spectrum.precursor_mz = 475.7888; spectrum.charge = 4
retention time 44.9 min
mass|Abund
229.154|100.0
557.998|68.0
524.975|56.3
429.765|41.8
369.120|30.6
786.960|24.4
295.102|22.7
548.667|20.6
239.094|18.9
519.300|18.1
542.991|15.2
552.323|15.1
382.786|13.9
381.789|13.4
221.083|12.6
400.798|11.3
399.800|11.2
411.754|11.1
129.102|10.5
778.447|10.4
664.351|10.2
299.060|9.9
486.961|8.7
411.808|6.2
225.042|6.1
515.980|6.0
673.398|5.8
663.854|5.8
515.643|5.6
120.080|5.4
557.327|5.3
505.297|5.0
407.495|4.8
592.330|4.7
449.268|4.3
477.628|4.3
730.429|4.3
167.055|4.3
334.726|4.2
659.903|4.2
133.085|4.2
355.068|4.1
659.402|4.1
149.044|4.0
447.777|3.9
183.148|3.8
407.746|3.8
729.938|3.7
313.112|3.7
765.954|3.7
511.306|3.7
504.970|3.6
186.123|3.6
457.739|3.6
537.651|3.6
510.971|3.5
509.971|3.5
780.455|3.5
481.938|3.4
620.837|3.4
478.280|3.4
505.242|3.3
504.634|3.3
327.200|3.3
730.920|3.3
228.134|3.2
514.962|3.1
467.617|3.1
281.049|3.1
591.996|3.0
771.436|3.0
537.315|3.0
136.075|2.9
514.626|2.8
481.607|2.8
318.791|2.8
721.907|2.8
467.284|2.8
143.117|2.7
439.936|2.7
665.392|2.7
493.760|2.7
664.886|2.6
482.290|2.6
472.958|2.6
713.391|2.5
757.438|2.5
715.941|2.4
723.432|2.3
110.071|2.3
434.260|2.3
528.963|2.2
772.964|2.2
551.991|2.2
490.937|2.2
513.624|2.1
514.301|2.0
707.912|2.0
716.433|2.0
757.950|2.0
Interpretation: NIRHRRGEKVVINVPI
Conf.: highly likely, 85%
Lower-ranked matches: -
Molecular formula: C83H146N30O21; Precursor mass error: -0.9 ppm; Share of listed intensity explained: 36%; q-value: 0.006; Species: Homo sapiens; Residues whose order the peaks leave open: N1-I2, R3-V11, P15-I16
Interpreted peaks: 229.154 y_2 | 228.134 b_2 | 673.398 b_11++ | 449.268 b_11+++ | 729.938 b_12++ | 486.961 b_12+++ | 786.960 b_13++ | 524.975 b_13+++ | 557.998 b_14+++ | 664.886 b_11-NH3++ | 778.447 b_13-NH3++ | 327.200 internal-VIN | 110.071 Imm-H | 665.392 b_11-NH3++ isotope

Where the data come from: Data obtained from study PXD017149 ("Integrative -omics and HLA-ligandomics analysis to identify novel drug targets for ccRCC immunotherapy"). Source organism: Homo sapiens. Prep note: protease digestion skipped. Tandem mass spectra were obtained on LTQ Orbitrap by means of HCD fragmentation.